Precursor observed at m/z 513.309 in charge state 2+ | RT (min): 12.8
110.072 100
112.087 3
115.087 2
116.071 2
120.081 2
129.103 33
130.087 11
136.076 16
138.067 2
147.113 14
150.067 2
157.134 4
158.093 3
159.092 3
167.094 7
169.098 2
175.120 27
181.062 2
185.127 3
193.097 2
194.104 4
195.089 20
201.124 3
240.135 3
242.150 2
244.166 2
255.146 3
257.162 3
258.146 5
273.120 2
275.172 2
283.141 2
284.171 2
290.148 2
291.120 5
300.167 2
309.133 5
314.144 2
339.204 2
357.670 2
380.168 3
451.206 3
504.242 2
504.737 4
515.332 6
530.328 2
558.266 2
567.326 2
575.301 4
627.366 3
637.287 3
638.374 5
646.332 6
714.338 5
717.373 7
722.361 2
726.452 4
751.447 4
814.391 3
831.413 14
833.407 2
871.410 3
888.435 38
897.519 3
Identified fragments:
y1 +K 147.113
y2 +Q 275.172
y5 +AAI 530.328
y7 +PV 726.452
y9 +GN 897.519
b3 +KGN 300.167
b6 +PVA 567.326
b8 +AI 751.447
y1-H2O 129.103
y1-NH3 130.087
y2-H2O 257.162
y2-NH3 258.146
b2-NH3 169.098
b3-NH3 283.141
b5-NH3++ 240.135
Shortlist: {"KGNPVAAIQK": 0.90}
Calculated monoisotopic mass: 1024.6029 Da
Matched intensity: 21%
Backbone bonds with an ion: 6 of 9
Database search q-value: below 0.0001
Observed mass: 1024.603 Da
Residues the ladder does not order: G2-N3, P4-V5, A7-I8
Probably co-isolated: HGNAAWVDR, charge 2, m/z 513.25; its peaks: y1 175.120, b2 195.089, y2 290.148, b3 309.133, b4 380.168, b5 451.206, b6 637.287, y5 646.332, y6 717.373, y7 831.413, y8 888.435

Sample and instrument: Proteolysis was carried out with trypsin. Which fragmentation method? HCD.